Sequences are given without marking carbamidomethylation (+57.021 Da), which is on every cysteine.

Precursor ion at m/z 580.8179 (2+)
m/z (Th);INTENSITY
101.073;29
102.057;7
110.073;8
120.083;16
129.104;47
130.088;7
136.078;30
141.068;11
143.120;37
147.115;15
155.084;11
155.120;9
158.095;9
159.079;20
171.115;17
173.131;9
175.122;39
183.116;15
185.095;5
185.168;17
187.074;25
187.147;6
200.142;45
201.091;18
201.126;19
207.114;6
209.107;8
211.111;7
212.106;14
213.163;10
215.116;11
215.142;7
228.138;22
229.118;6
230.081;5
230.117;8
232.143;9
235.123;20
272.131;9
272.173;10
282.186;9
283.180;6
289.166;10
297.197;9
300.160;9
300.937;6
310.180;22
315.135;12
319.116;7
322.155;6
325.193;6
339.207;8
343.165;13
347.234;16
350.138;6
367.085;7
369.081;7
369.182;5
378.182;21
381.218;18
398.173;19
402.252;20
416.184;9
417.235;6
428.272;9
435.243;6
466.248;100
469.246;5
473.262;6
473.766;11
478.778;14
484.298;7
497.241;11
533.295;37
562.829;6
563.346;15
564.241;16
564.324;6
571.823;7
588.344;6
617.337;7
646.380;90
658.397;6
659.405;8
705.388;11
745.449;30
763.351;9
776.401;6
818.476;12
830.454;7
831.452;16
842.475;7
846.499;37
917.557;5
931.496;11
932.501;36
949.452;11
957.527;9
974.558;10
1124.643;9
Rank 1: GEQTVLMLNR (99%)
Formula: C48H85N15O16S
Monoisotopic mass: 1159.6019 Da
Matched intensity: 30%
Backbone bonds with an ion: 8 of 9
Source protein: Replication restart protein PriA (priA, A0A1D2LDI7)
Protein's organism: Brochothrix thermosphacta
Annotation: 646.380 y5; 175.122 y1; 846.499 y7; 533.295 y4; 745.449 y6; 101.073 imm(Q); 187.074 b2; 159.079 a2; 402.252 y3; 398.173 b4-H2O; 478.778 y8-H2O²⁺; 315.135 b3; 497.241 b5-H2O; 289.166 y2; 974.558 y8; 158.095 y1-NH3; 416.184 b4; 957.527 y8-NH3; 102.057 imm(E)

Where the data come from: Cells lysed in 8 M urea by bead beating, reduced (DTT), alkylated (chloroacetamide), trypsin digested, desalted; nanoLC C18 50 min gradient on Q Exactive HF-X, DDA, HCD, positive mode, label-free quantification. Recorded for this sample: material: bacterial cells; medium: meat simulation medium; time: exponential growth phase. Peptides were produced with trypsin as the protease. The fragmentation method was HCD, and the measurements were made on Q Exactive HF-X.